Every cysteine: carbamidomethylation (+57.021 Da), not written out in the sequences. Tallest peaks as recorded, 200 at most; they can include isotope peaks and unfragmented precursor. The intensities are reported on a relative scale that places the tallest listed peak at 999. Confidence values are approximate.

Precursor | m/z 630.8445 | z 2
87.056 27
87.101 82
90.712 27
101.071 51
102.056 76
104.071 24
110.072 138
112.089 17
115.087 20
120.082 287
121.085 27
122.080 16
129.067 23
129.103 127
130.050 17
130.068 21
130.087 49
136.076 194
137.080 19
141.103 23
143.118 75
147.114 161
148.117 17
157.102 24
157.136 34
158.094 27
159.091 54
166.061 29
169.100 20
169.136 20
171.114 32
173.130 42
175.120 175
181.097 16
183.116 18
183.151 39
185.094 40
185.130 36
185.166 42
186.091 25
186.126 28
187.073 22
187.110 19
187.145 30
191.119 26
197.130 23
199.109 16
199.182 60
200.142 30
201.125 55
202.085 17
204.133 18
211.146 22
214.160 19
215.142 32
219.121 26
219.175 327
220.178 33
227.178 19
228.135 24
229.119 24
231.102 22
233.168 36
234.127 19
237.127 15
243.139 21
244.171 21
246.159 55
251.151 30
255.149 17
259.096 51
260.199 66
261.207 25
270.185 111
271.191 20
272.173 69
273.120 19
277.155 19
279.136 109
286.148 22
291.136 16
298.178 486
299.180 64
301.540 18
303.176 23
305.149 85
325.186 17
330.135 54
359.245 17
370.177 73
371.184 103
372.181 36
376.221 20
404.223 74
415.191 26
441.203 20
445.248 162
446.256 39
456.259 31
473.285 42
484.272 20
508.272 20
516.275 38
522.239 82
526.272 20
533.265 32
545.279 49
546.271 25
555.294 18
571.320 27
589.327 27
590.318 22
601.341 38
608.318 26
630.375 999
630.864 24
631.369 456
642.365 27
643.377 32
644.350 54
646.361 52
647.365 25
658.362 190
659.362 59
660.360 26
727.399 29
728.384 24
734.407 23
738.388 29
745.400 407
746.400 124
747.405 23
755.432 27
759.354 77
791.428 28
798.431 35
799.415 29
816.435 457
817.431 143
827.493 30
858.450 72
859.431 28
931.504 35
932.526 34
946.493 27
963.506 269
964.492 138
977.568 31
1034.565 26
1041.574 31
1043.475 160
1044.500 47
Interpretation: [Formyl]-GVLFASGQNLAR (0.90)
Modified residues: formylation on the N-terminus; Matched intensity: 36%; Bond coverage: 10 of 11; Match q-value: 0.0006; Protein: Cytosol aminopeptidase (LAP3, P28838); Order taken from the database: G1-V2
Annotated peaks: 175.120: y1, 246.159: y2, 359.245: y3, 473.285: y4, 601.341: y5, 658.362: y6, 745.400: y7, 816.435: y8, 963.506: y9, 185.094: b2, 298.178: b3, 445.248: b4, 516.275: b5, 158.094: y1-NH3, 456.259: y4-NH3, 727.399: y7-H2O, 728.384: y7-NH3, 798.431: y8-H2O, 799.415: y8-NH3, 946.493: y9-NH3, 270.185: a3, 157.136: LA-CO internal, 185.130: LA internal, 200.142: NL-CO internal, 228.135: NL internal, 273.120: SGQ internal, 87.056: immonium N, 101.071: immonium Q, 112.089: immonium R-NH3, 120.082: immonium F, 121.085: immonium F isotope, 271.191: a3 isotope, 299.180: b3 isotope, 446.256: b4 isotope, 659.362: y6 isotope, 660.360: y6 2nd isotope, 746.400: y7 isotope, 747.405: y7 2nd isotope

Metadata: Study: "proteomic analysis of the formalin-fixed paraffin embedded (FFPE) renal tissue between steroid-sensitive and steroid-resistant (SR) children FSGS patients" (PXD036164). Taxonomy: Homo sapiens. The sample: material: kidney biopsy, formalin-fixed paraffin-embedded; clinical group: focal segmental glomerulosclerosis (children). Protein cleavage by trypsin. Mass spectrometer Q Exactive HF, fragmentation HCD.